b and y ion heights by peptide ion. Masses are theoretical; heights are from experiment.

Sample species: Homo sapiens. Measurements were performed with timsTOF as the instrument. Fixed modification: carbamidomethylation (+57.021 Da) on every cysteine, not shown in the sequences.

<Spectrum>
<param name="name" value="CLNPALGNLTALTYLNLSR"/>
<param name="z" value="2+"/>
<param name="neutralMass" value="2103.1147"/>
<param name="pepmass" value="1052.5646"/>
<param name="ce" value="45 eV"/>
<MZ>262.1510 274.1220 375.2350 388.1649 485.2177 489.2780 556.2548 602.3621 669.3389 726.3604 765.4254 840.4033 866.4730 953.4873 979.5571 1050.5942 1054.5350 1125.5721 1151.6418 1238.6561 1264.7260 1339.7039 1378.7689 1435.7904 1548.8744</MZ>
<relInt>51 14 14 61 51 79 40 29 84 24 17 26 52 20 53 17 100 15 85 39 22 23 19 49 19</relInt>
<annotation>"y2" "b2" "y3" "b3" "b4" "y4" "b5" "y5" "b6" "b7" "y6" "b8" "y7" "b9" "y8" "y9" "b10" "b11" "y10" "b12" "y11" "b13" "y12" "y13" "y14"</annotation>
</Spectrum>

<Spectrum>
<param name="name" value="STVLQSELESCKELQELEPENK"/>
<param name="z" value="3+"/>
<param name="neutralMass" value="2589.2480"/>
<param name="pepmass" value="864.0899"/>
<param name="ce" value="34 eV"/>
<MZ>261.1557 401.2395 487.2511 616.2937 616.3301 745.3727 746.3534 802.8954 858.4203 866.9247 923.4485 931.4460 986.4789 987.9880 1031.4858 1052.5094 1095.5151 1152.0573 1201.5914</MZ>
<relInt>59 46 72 60 51 51 100 42 90 66 71 39 74 65 69 73 54 43 57</relInt>
<annotation>"y2" "b4" "y4" "y5" "b6" "b7" "b13 2+" "b14 2+" "y7" "b15 2+" "y15 2+" "b16 2+" "y8" "b17 2+" "y17 2+" "b18 2+" "y18 2+" "y19 2+" "y20 2+"</annotation>
</Spectrum>

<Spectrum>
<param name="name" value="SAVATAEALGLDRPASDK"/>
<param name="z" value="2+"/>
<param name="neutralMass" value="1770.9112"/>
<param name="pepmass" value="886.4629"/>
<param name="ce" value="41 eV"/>
<MZ>349.1718 501.2668 517.2617 630.3093 673.3628 701.3464 788.3897 814.4305 901.4738 958.4952 1071.5793 1142.6165 1271.6591 1342.6962 1423.7540 1443.7438</MZ>
<relInt>67 29 70 48 43 100 57 23 27 16 81 32 30 38 31 30</relInt>
<annotation>"y3" "b6" "y5" "b7" "y6" "b8" "y7" "b9" "y8" "y9" "y10" "y11" "y12" "y13" "b15" "y14"</annotation>
</Spectrum>

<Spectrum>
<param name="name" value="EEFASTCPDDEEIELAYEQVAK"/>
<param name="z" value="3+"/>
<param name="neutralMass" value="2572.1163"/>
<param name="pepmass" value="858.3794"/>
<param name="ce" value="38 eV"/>
<MZ>218.1499 259.0925 317.2183 369.1951 404.7136 406.1609 445.2769 461.2556 477.1980 525.7769 564.2300 574.3195 582.3190 665.2777 737.3828 808.4199 825.3083 874.9149 921.5040 922.3611 954.9302 1005.4540 1037.3881 1048.9701 1050.5466 1084.4886 1152.4150 1158.0228 1163.6306 1281.4576 1292.6732 1410.5001 1421.7158 1523.5842 1652.6268</MZ>
<relInt>10 7 19 14 13 12 6 13 10 5 17 64 14 12 94 100 34 53 55 9 5 16 12 15 60 11 27 12 14 6 5 9 12 6 4</relInt>
<annotation>"y2" "b2" "y3" "y6 2+" "y7 2+" "b3" "y4" "y8 2+" "b4" "y9 2+" "b5" "y5" "y10 2+" "b6" "y6" "y7" "b7" "y15 2+" "y8" "b8" "y16 2+" "y17 2+" "b9" "y18 2+" "y9" "y19 2+" "b10" "y20 2+" "y10" "b11" "y11" "b12" "y12" "b13" "b14"</annotation>
</Spectrum>

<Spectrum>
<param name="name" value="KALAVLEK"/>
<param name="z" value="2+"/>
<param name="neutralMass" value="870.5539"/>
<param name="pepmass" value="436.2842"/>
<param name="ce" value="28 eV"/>
<MZ>200.1394 276.1554 313.2234 384.2605 389.2395 483.3289 488.3079 559.3450 596.4130 672.4291 725.4556 743.4662</MZ>
<relInt>44 27 23 41 39 29 22 37 48 100 23 84</relInt>
<annotation>"b2" "y2" "b3" "b4" "y3" "b5" "y4" "y5" "b6" "y6" "b7" "y7"</annotation>
</Spectrum>

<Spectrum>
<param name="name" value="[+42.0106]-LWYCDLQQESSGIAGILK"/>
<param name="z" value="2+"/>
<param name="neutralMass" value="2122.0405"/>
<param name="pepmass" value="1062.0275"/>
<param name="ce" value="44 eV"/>
<MZ>430.3024 501.3395 505.2445 665.2752 671.4451 758.4771 780.3021 845.5091 893.3862 974.5517 1021.4448 1102.6102 1149.5034 1230.6688 1278.5459 1343.7529 1365.5780 1618.8105 1622.7156</MZ>
<relInt>58 41 61 65 27 33 65 39 20 22 24 40 24 81 54 100 47 46 36</relInt>
<annotation>"y4" "y5" "b3" "b4" "y7" "y8" "b5" "y9" "b6" "y10" "b7" "y11" "b8" "y12" "b9" "y13" "b10" "y15" "b13"</annotation>
</Spectrum>

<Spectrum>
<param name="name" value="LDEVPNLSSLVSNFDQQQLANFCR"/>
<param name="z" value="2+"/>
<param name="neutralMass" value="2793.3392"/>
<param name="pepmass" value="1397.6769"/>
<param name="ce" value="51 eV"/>
<MZ>482.2180 667.2980 781.4091 1068.5571 1167.6256</MZ>
<relInt>76 50 100 57 35</relInt>
<annotation>"y3" "y5" "b7" "b10" "b11"</annotation>
</Spectrum>